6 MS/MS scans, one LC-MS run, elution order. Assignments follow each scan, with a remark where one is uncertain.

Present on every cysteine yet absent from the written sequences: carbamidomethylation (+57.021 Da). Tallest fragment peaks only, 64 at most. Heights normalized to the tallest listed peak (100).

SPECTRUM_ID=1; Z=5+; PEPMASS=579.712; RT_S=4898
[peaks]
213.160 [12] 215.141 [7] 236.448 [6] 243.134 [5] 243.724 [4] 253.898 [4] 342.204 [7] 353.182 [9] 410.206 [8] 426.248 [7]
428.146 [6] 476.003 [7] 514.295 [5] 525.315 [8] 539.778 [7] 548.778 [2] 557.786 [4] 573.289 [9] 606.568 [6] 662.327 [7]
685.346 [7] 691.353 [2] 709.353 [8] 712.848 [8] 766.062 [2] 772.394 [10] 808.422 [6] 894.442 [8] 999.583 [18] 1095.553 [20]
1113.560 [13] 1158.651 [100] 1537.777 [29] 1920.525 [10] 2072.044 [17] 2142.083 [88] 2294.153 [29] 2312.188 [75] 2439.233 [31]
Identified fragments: 213.160 b2, 342.204 b3, 426.248 y4, 525.315 y5, 691.353 y13-NH3^2, 2142.083 y21, 2312.188 y23
Top hit: VIELQGIAGTSAARERGEGFQQAVAAHK (0.60)

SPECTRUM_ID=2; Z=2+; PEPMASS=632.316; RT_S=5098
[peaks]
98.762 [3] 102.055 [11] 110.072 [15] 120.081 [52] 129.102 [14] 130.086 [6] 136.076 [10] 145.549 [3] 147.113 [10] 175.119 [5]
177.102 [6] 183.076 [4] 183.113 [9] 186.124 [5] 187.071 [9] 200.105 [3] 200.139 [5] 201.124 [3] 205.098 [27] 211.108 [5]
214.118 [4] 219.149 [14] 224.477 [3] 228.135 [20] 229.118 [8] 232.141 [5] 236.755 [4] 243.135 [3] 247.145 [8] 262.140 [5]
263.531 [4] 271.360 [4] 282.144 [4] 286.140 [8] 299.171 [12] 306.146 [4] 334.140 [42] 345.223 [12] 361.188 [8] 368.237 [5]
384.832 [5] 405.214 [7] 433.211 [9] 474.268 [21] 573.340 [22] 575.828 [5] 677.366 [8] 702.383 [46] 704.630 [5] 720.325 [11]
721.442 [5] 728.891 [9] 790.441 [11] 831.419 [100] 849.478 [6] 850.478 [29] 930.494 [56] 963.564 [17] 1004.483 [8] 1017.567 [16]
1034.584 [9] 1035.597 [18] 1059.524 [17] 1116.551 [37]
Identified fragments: 102.055 imm(E), 120.081 imm(F), 175.119 y1, 177.102 a2, 187.071 int GE, 201.124 int EV-CO, 205.098 b2, 211.108 int EV-H2O, 229.118 int EV, 232.141 y2, 243.135 int EL, 286.140 int GEV, 306.146 a3, 334.140 b3, 345.223 y3, 405.214 a4, 433.211 b4, 474.268 y4, 573.340 y5, 702.383 y6, 831.419 y7, 930.494 y8, 1059.524 y9, 1116.551 y10
Top hit: FGEVEEVELGR (0.99)
Calculated monoisotopic mass: 1262.6143 Da; Matched intensity: 60%; Cleavages seen: 10 of 10; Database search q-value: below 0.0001

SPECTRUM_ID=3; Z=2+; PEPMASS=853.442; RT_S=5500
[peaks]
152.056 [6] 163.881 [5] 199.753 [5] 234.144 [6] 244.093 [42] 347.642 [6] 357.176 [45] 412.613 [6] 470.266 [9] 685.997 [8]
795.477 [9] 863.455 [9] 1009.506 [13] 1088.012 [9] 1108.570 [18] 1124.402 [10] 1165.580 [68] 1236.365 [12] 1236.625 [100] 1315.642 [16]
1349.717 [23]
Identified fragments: 234.144 y2, 244.093 b2, 357.176 b3, 470.266 b4, 1009.506 y9, 1108.570 y10, 1165.580 y11, 1236.625 y12, 1349.717 y13
Top hit: DQLIAGVQDAFADKSK (0.90)
Calculated monoisotopic mass: 1704.8683 Da; Matched intensity: 76%; Cleavages seen: 7 of 15; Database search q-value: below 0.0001

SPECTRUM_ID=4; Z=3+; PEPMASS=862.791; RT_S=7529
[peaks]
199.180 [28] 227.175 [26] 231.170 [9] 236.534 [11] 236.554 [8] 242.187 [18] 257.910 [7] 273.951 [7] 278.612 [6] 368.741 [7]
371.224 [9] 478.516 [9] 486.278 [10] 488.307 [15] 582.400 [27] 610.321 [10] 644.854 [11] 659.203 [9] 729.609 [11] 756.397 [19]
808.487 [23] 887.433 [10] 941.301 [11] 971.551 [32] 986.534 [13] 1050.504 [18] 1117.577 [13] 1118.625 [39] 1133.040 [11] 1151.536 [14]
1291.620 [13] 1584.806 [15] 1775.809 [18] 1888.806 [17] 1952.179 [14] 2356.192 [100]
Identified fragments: 199.180 a2, 227.175 b2, 231.170 y2, 242.187 int IK, 486.278 b8^2, 488.307 y4, 582.400 b5, 644.854 b11-H2O^2, 808.487 b7, 971.551 b8, 986.534 y8, 1117.577 y9, 1118.625 b9, 2356.192 b19
Top hit: ILIKNPEYFSTYMQEQLKELV (0.90)
Calculated monoisotopic mass: 2585.3451 Da; Matched intensity: 59%; Cleavages seen: 9 of 20; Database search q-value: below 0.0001

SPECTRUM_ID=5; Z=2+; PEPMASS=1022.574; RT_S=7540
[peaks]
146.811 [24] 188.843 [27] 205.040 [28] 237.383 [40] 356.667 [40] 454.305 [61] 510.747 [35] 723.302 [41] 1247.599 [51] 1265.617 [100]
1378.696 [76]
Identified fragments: 454.305 b5, 723.302 y7, 1247.599 y13-H2O, 1265.617 y13, 1378.696 y14
Top hit: LVLGAVILGSTLLAGCSSNAK (0.60)

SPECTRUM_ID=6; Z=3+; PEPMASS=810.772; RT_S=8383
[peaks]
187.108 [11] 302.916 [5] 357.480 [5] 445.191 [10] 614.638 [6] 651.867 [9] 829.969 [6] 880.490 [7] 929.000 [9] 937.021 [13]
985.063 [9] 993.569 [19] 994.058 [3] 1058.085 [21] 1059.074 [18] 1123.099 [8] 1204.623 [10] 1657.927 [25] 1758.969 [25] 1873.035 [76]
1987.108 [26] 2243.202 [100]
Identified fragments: 187.108 b2, 445.191 b4, 651.867 y10^2, 937.021 y15^2, 985.063 y16-NH3^2, 993.569 y16^2, 1058.085 y17^2, 1657.927 y13, 1758.969 y14, 1873.035 y15
Top hit: SVEELNTELLNLLREQFNLR (0.90)
Calculated monoisotopic mass: 2429.2914 Da; Matched intensity: 52%; Cleavages seen: 7 of 19; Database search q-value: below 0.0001; Source protein: Large ribosomal subunit protein uL29 (rpmC, P66170); Residues: 10-29

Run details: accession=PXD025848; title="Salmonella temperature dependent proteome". The sample was prepared from Salmonella enterica subsp. enterica serovar Typhimurium str. 14028S. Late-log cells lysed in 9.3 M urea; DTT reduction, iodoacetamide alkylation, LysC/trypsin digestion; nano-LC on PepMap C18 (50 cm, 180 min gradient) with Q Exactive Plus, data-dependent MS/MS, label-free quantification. Experimental condition: strain: 14028s (NCTC 12023); genotype: wild type; material: whole cell lysate; treatment: growth temperature 20 °C; medium: LB medium. Digestion enzyme: trypsin.